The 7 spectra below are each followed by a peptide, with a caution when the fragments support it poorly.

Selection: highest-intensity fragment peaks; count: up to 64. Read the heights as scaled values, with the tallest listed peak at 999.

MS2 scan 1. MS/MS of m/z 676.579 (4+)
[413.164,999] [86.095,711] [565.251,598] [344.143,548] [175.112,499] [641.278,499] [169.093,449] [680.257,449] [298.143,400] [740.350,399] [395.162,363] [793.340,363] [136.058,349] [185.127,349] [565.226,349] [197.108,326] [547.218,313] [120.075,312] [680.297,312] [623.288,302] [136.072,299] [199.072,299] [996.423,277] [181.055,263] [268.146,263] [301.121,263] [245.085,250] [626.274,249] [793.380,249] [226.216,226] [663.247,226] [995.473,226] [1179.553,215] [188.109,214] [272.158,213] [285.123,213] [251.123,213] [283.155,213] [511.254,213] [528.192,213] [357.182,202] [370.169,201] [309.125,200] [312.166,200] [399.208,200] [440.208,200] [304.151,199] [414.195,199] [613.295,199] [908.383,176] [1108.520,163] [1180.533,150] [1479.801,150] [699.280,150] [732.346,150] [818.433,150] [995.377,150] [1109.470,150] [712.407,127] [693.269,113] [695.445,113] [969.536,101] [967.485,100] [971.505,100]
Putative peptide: VNPAEDIDVINTELALSDLDTC[Carbamidomethyl]ER via the M+1 peak
P(correct): 70%
Explained peaks:
[413.164,999][?] [86.095,711][immonium L/I] [565.251,598][y4] [344.143,548][?] [175.112,499][?] [641.278,499][?] [169.093,449][?] [680.257,449][y5] [298.143,400][?] [740.350,399][?] [395.162,363][?] [793.340,363][y6] [136.058,349][?] [185.127,349][?] [565.226,349][?] [197.108,326][?] [547.218,313][?] [120.075,312][?] [680.297,312][?] [623.288,302][?] [136.072,299][?] [199.072,299][?] [996.423,277][?] [181.055,263][?] [268.146,263][?] [301.121,263][?] [245.085,250][?] [626.274,249][b6] [793.380,249][?] [226.216,226][?] [663.247,226][y5-NH3] [995.473,226][?] [1179.553,215][y10] [188.109,214][?] [272.158,213][?] [285.123,213][?] [251.123,213][?] [283.155,213][?] [511.254,213][b5] [528.192,213][?] [357.182,202][?] [370.169,201][?] [309.125,200][?] [312.166,200][?] [399.208,200][?] [440.208,200][?] [304.151,199][?] [414.195,199][?] [613.295,199][?] [908.383,176][y7] [1108.520,163][?] [1180.533,150][?] [1479.801,150][?] [699.280,150][?] [732.346,150][?] [818.433,150][?] [995.377,150][?] [1109.470,150][?] [712.407,127][?] [693.269,113][?] [695.445,113][?] [969.536,101][?] [967.485,100][?] [971.505,100][?]

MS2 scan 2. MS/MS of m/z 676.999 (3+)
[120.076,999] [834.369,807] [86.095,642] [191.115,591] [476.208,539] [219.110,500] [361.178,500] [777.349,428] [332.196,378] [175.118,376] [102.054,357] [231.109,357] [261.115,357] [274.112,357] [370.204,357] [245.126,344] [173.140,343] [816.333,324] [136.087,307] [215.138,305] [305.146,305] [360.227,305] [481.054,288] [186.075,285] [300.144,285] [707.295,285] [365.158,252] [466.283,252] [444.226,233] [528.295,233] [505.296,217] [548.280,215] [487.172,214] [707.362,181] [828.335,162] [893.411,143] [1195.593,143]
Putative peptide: AFIMVLDSFGIGATEDADR via the M+1 peak
P(correct): 90%
Explained peaks:
[120.076,999][?] [834.369,807][y8] [86.095,642][immonium L/I] [191.115,591][a2] [476.208,539][y4] [219.110,500][b2] [361.178,500][y3] [777.349,428][y7] [332.196,378][b3] [175.118,376][y1] [102.054,357][immonium E] [231.109,357][?] [261.115,357][?] [274.112,357][?] [370.204,357][?] [245.126,344][?] [173.140,343][?] [816.333,324][y8-H2O] [136.087,307][?] [215.138,305][?] [305.146,305][?] [360.227,305][?] [481.054,288][?] [186.075,285][?] [300.144,285][?] [707.295,285][?] [365.158,252][?] [466.283,252][?] [444.226,233][?] [528.295,233][?] [505.296,217][?] [548.280,215][?] [487.172,214][?] [707.362,181][?] [828.335,162][?] [893.411,143][?] [1195.593,143][?]

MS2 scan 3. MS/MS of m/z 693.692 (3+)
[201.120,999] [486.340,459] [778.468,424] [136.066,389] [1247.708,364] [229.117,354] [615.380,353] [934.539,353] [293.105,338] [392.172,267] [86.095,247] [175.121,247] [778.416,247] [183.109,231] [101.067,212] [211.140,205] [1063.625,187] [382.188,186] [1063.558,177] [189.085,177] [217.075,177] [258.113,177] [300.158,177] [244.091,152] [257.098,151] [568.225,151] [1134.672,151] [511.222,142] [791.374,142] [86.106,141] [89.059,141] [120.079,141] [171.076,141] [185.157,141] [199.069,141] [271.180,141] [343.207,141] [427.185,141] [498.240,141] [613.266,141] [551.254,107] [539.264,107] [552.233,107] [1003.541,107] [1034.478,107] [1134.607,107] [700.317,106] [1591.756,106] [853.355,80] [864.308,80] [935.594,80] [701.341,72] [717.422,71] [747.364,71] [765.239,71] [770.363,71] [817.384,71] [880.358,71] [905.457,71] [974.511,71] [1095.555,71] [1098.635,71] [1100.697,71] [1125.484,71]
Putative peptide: DLDTASTQLAEGVYEVVLR
P(correct): 90%
Explained peaks:
[201.120,999][a2] [486.340,459][y4] [778.468,424][?] [136.066,389][?] [1247.708,364][y11] [229.117,354][b2] [615.380,353][y5] [934.539,353][y8] [293.105,338][?] [392.172,267][?] [86.095,247][immonium L/I] [175.121,247][y1] [778.416,247][?] [183.109,231][?] [101.067,212][?] [211.140,205][?] [1063.625,187][?] [382.188,186][?] [1063.558,177][y9] [189.085,177][?] [217.075,177][?] [258.113,177][?] [300.158,177][?] [244.091,152][?] [257.098,151][?] [568.225,151][?] [1134.672,151][?] [511.222,142][?] [791.374,142][?] [86.106,141][?] [89.059,141][?] [120.079,141][?] [171.076,141][?] [185.157,141][?] [199.069,141][?] [271.180,141][y2-NH3] [343.207,141][?] [427.185,141][b4-H2O] [498.240,141][?] [613.266,141][?] [551.254,107][?] [539.264,107][?] [552.233,107][?] [1003.541,107][?] [1034.478,107][?] [1134.607,107][y10] [700.317,106][?] [1591.756,106][?] [853.355,80][?] [864.308,80][?] [935.594,80][?] [701.341,72][?] [717.422,71][?] [747.364,71][?] [765.239,71][?] [770.363,71][?] [817.384,71][?] [880.358,71][?] [905.457,71][?] [974.511,71][?] [1095.555,71][?] [1098.635,71][?] [1100.697,71][?] [1125.484,71][?]

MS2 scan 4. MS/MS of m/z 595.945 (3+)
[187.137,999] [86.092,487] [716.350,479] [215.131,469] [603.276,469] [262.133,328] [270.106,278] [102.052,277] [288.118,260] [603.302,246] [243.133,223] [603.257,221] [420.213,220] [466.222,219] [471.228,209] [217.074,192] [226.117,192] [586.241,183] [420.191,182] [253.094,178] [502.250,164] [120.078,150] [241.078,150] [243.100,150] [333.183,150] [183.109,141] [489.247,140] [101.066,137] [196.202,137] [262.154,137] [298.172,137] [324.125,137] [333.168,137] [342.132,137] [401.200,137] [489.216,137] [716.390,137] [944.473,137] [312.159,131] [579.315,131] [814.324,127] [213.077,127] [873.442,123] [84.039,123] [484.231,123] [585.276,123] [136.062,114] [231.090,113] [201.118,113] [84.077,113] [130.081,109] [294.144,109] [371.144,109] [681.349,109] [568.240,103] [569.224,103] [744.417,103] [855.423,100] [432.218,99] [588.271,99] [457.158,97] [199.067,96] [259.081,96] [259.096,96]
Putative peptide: TLADTLEEVLNS[Phospho]SADK
P(correct): 85%
Other candidates: TLADTLEEVLNSS[Phospho]ADK (prob. 10%)
Explained peaks (first sequence):
[187.137,999][?] [86.092,487][?] [716.350,479][y7-H3PO4] [215.131,469][?] [603.276,469][y6-H3PO4] [262.133,328][?] [270.106,278][?] [102.052,277][?] [288.118,260][?] [603.302,246][?] [243.133,223][?] [603.257,221][?] [420.213,220][y4] [466.222,219][?] [471.228,209][?] [217.074,192][?] [226.117,192][?] [586.241,183][y10++] [420.191,182][?] [253.094,178][?] [502.250,164][b5] [120.078,150][?] [241.078,150][?] [243.100,150][?] [333.183,150][y3] [183.109,141][?] [489.247,140][?] [101.066,137][?] [196.202,137][?] [262.154,137][?] [298.172,137][?] [324.125,137][?] [333.168,137][?] [342.132,137][?] [401.200,137][b4] [489.216,137][?] [716.390,137][?] [944.473,137][y9-H3PO4] [312.159,131][?] [579.315,131][?] [814.324,127][y7] [213.077,127][?] [873.442,123][?] [84.039,123][?] [484.231,123][b5-H2O] [585.276,123][?] [136.062,114][?] [231.090,113][?] [201.118,113][?] [84.077,113][?] [130.081,109][?] [294.144,109][?] [371.144,109][?] [681.349,109][?] [568.240,103][?] [569.224,103][?] [744.417,103][?] [855.423,100][b8-H2O] [432.218,99][?] [588.271,99][?] [457.158,97][?] [199.067,96][?] [259.081,96][?] [259.096,96][?]

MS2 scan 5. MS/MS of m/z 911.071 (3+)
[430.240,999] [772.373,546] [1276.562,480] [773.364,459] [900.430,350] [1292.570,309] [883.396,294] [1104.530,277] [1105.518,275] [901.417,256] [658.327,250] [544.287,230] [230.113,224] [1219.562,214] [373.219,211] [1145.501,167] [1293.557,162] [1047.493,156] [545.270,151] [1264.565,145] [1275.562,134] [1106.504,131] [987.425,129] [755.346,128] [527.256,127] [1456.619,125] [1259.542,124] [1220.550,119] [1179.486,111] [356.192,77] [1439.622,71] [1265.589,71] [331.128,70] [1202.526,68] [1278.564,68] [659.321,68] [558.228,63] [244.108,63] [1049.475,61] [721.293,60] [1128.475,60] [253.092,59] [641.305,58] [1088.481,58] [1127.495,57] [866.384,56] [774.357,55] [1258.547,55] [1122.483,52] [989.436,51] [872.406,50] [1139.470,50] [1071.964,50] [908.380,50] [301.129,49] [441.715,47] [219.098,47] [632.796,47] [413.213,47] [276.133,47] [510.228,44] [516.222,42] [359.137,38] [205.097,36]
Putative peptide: LGWSQYHDTGFYGN[Deamidated]GFQNNNGPTR
P(correct): 95%
Explained peaks:
[430.240,999][y4] [772.373,546][y7] [1276.562,480][y12] [773.364,459][?] [900.430,350][y8] [1292.570,309][b11] [883.396,294][y8-NH3] [1104.530,277][y10] [1105.518,275][?] [901.417,256][?] [658.327,250][y6] [544.287,230][y5] [230.113,224][?] [1219.562,214][y11] [373.219,211][y3] [1145.501,167][b10] [1293.557,162][?] [1047.493,156][y9] [545.270,151][?] [1264.565,145][?] [1275.562,134][b11-NH3] [1106.504,131][?] [987.425,129][b8] [755.346,128][y7-NH3] [527.256,127][y5-NH3] [1456.619,125][?] [1259.542,124][y12-NH3] [1220.550,119][?] [1179.486,111][y21-NH3++] [356.192,77][y3-NH3] [1439.622,71][y13] [1265.589,71][?] [331.128,70][?] [1202.526,68][y11-NH3] [1278.564,68][?] [659.321,68][?] [558.228,63][?] [244.108,63][internal GW] [1049.475,61][?] [721.293,60][?] [1128.475,60][b10-NH3] [253.092,59][internal HD] [641.305,58][y6-NH3] [1088.481,58][b9] [1127.495,57][b10-H2O] [866.384,56][?] [774.357,55][?] [1258.547,55][y12-H2O] [1122.483,52][?] [989.436,51][?] [872.406,50][b7] [1139.470,50][?] [1071.964,50][y19-NH3++] [908.380,50][?] [301.129,49][internal YH] [441.715,47][y8-H2O++] [219.098,47][?] [632.796,47][?] [413.213,47][y4-NH3] [276.133,47][internal FQ] [510.228,44][?] [516.222,42][internal SQYH] [359.137,38][?] [205.097,36][internal GF]

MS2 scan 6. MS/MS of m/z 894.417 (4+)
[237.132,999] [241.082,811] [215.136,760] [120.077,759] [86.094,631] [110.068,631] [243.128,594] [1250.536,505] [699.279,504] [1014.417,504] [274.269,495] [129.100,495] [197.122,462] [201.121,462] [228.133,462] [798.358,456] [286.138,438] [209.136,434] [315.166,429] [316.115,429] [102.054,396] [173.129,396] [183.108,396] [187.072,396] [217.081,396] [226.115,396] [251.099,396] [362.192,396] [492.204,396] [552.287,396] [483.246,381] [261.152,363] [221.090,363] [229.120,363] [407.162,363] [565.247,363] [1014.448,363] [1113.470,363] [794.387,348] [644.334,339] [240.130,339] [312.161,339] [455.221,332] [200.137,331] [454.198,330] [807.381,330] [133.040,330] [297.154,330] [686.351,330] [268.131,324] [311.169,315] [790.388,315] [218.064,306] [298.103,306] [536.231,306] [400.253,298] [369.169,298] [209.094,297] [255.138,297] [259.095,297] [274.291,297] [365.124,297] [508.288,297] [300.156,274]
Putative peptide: VTNLTDYGC[Carbamidomethyl]FVEIEEGVEGLVHVSEMDW[Trp->Kynurenin]TNK
P(correct): 35%
Explained peaks:
[237.132,999][?] [241.082,811][?] [215.136,760][?] [120.077,759][?] [86.094,631][immonium L/I] [110.068,631][immonium H] [243.128,594][?] [1250.536,505][y10] [699.279,504][?] [1014.417,504][y8] [274.269,495][?] [129.100,495][?] [197.122,462][?] [201.121,462][b2] [228.133,462][?] [798.358,456][y6] [286.138,438][internal EGV] [209.136,434][?] [315.166,429][b3] [316.115,429][internal EEG] [102.054,396][immonium E] [173.129,396][a2] [183.108,396][b2-H2O] [187.072,396][?] [217.081,396][?] [226.115,396][?] [251.099,396][?] [362.192,396][?] [492.204,396][?] [552.287,396][y4] [483.246,381][?] [261.152,363][y2] [221.090,363][?] [229.120,363][?] [407.162,363][?] [565.247,363][?] [1014.448,363][?] [1113.470,363][y9] [794.387,348][?] [644.334,339][b6] [240.130,339][?] [312.161,339][?] [455.221,332][?] [200.137,331][?] [454.198,330][?] [807.381,330][b7] [133.040,330][?] [297.154,330][b3-H2O] [686.351,330][?] [268.131,324][y4-NH3++] [311.169,315][?] [790.388,315][?] [218.064,306][?] [298.103,306][internal EEG-H2O] [536.231,306][?] [400.253,298][?] [369.169,298][?] [209.094,297][?] [255.138,297][?] [259.095,297][?] [274.291,297][?] [365.124,297][internal GC[Carbamidomethyl]F] [508.288,297][?] [300.156,274][internal EGL]

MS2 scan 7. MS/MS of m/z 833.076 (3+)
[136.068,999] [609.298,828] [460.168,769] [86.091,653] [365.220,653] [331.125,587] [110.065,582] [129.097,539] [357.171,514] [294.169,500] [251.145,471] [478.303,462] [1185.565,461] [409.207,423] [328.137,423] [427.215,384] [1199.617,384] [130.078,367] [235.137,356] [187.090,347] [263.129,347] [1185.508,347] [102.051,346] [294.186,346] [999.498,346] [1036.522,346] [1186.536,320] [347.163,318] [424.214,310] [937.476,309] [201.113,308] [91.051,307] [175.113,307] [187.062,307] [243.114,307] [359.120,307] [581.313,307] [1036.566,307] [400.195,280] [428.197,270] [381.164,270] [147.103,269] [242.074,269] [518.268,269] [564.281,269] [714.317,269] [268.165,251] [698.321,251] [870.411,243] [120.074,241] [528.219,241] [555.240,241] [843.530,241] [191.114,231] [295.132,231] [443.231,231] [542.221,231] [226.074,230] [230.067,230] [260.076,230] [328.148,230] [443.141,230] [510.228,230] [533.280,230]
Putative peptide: GSDVLHW[Trp->Kynurenin]AEGELYVTDNEIAFK
P(correct): 40%
Explained peaks:
[136.068,999][?] [609.298,828][b6] [460.168,769][?] [86.091,653][?] [365.220,653][y3] [331.125,587][?] [110.065,582][?] [129.097,539][?] [357.171,514][?] [294.169,500][?] [251.145,471][?] [478.303,462][y4] [1185.565,461][?] [409.207,423][?] [328.137,423][?] [427.215,384][?] [1199.617,384][y10] [130.078,367][?] [235.137,356][?] [187.090,347][?] [263.129,347][?] [1185.508,347][b11] [102.051,346][?] [294.186,346][y2] [999.498,346][?] [1036.522,346][y9] [1186.536,320][?] [347.163,318][?] [424.214,310][?] [937.476,309][y8] [201.113,308][?] [91.051,307][?] [175.113,307][?] [187.062,307][?] [243.114,307][?] [359.120,307][?] [581.313,307][?] [1036.566,307][?] [400.195,280][b7++] [428.197,270][?] [381.164,270][?] [147.103,269][?] [242.074,269][b3-H2O] [518.268,269][?] [564.281,269][?] [714.317,269][?] [268.165,251][?] [698.321,251][?] [870.411,243][b8] [120.074,241][?] [528.219,241][?] [555.240,241][?] [843.530,241][?] [191.114,231][?] [295.132,231][?] [443.231,231][?] [542.221,231][?] [226.074,230][?] [230.067,230][?] [260.076,230][?] [328.148,230][?] [443.141,230][?] [510.228,230][?] [533.280,230][?]

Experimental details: Sample: Klebsiella pneumoniae. enzyme=trypsin. Tandem mass spectra were obtained on TripleTOF 5600.